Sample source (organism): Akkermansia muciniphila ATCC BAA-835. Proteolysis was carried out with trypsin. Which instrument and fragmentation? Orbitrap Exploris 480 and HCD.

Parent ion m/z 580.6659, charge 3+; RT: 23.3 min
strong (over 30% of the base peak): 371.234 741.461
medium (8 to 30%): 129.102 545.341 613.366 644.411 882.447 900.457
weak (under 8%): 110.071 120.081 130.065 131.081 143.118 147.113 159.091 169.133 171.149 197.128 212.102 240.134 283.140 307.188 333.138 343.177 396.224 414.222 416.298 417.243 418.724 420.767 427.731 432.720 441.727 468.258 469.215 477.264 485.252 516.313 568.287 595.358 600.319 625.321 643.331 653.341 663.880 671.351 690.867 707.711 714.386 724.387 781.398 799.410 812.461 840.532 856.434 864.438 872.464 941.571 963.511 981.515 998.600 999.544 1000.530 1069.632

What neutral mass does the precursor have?
The m/z less the proton mass (1.00728), all multiplied by 3, is 1738.976 Da.

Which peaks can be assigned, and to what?
147.113 y1 +K, 416.298 y3 +IR, 545.341 y4 +E, 644.411 y5 +V, 741.461 y6 +P, 371.234 y6(2+), 840.532 y7 +V, 420.767 y7(2+), 941.571 y8 +T, 998.600 y9 +G, 1069.632 y10 +A, 663.880 y12(2+) +WA, 600.319 b5, 671.351 b6 +A, 799.410 b8 +AG, 900.457 b9 +T, 129.102 y1-H2O, 240.134 b2-H2O, 396.224 b4-H2O, 653.341 b6-H2O, 781.398 b8-H2O, 882.447 b9-H2O, 441.727 b9-H2O(2+), 981.515 b10-H2O, 872.464 a9, 169.133 int(VP-CO), 197.128 int(VP), 343.177 int(GVW), 595.358 int(PVEIR), 159.091 imm W

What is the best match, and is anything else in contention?
EKGVWAAGTVPVEIRK 99%

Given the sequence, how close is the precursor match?
The calculated m/z equals 580.6649; accordingly, the error equals +1.6 ppm.

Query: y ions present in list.
y1, y3, y4, y5, y6, y7, y8, y9, y10 and y12.